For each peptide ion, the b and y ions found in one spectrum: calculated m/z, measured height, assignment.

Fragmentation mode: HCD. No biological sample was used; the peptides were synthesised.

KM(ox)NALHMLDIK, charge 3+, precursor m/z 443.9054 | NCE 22
147.113	7	y1
260.197	57	y2
356.184	9	b6++
378.707	3	y6++
421.704	5	b7++
461.218	2	b4
478.246	3	b8++
488.308	2	y4
535.760	100	b9++
574.302	4	b5
592.302	3	b10++
601.307	4	y10++
619.348	4	y5
711.361	2	b6
756.407	2	y6

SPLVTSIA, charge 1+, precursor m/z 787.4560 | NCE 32
185.092	19	b2
203.139	5	y2
290.171	2	y3
298.176	100	b3
391.219	2	y4
397.245	45	b4
498.292	19	b5
585.324	9	b6
698.408	3	b7

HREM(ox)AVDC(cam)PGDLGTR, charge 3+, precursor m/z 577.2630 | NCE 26
175.119	2	y1
285.626	4	b4++
294.167	2	b2
321.145	12	b5++
333.188	9	y3
358.190	57	y7++
370.679	24	b6++
428.193	54	b7++
438.206	18	y8++
446.272	22	y4
495.719	2	y9++
508.208	61	b8++
556.734	5	b9++
561.299	9	y5
570.245	1	b4
585.245	3	b10++
618.321	23	y6
641.282	7	b5
642.758	13	b11++
699.300	2	b12++
715.373	100	y7
740.351	11	b6
796.861	2	y14++
855.378	19	b7
875.404	22	y8
990.431	23	y9
1015.408	13	b8
1089.499	2	y10

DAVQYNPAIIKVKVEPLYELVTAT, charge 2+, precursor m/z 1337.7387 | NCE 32
120.066	1	y1
187.071	40	b2
191.103	4	y2
286.140	100	b3
414.198	93	b4
577.262	71	b5
633.345	1	y6
691.305	45	b6
788.357	5	b7
834.970	2	b15++
859.394	17	b8
883.496	1	b16++
940.038	3	b17++
972.479	22	b9
992.590	1	y18++
1006.546	5	y9
1021.570	2	b18++
1085.563	10	b10
1086.091	9	b19++
1142.633	12	b20++
1192.167	7	b21++
1234.656	4	y11
1242.691	3	b22++
1278.210	3	b23++
1362.751	2	y12

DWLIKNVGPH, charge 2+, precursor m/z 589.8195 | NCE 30
156.077	15	y1
253.130	19	y2
302.114	100	b2
310.151	22	y3
326.182	5	y6++
409.219	10	y4
415.198	50	b3
439.266	34	y8++
523.262	23	y5
528.282	7	b4
532.306	26	y9++
651.357	72	y6
764.441	67	y7
770.420	6	b6
869.488	7	b7
877.525	35	y8
926.509	6	b8

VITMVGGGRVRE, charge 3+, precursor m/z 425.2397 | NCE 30
213.160	6	b2
365.701	4	y7++
415.236	7	y8++
480.756	10	y9++
531.280	100	y10++
587.822	16	y11++
730.395	2	y7
829.464	1	y8